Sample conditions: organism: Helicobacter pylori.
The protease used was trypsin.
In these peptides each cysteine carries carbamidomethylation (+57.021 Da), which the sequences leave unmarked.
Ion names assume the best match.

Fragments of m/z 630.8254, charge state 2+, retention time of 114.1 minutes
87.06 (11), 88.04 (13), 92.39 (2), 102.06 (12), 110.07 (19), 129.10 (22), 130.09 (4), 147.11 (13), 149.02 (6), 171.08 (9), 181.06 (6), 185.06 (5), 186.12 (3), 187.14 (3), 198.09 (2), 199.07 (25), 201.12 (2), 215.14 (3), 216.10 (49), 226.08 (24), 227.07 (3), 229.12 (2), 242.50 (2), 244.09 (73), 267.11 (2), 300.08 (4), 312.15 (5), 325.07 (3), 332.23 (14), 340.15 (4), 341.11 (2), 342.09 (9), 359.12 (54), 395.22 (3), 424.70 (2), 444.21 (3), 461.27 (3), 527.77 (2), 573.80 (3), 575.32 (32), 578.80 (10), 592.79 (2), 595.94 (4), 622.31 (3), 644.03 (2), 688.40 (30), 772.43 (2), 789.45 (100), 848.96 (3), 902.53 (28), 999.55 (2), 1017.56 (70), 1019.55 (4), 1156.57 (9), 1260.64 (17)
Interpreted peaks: 147.11 -> y1 +K, 332.23 -> y3 +GK, 461.27 -> y4 +E, 575.32 -> y5 +N, 688.40 -> y6 +I, 789.45 -> y7 +T, 395.22 -> y7^2+, 902.53 -> y8 +I, 1017.56 -> y9 +D, 573.80 -> y10^2+ +E, 244.09 -> b2 +NE, 359.12 -> b3 +D, 129.10 -> y1-H2O, 130.09 -> y1-NH3, 772.43 -> y7-NH3, 999.55 -> y9-H2O, 226.08 -> b2-H2O, 227.07 -> b2-NH3, 342.09 -> b3-NH3, 87.06 -> a1, 216.10 -> a2, 622.31 -> prec-NH3^2+, 1260.64 -> prec, 186.12 -> internal GK, 187.14 -> internal IT-CO, 201.12 -> internal DI-CO, 215.14 -> internal IT, 229.12 -> internal DI, 88.04 -> Imm-D, 102.06 -> Imm-E
Suggested sequence: NEDITINEGKK 99%
Chemical formula: C52H89N15O21
Intensity explained: 82%
Bonds covered: 9 of 10
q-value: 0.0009
Taxon: Helicobacter pylori
Stretches of unproven order: G9-K10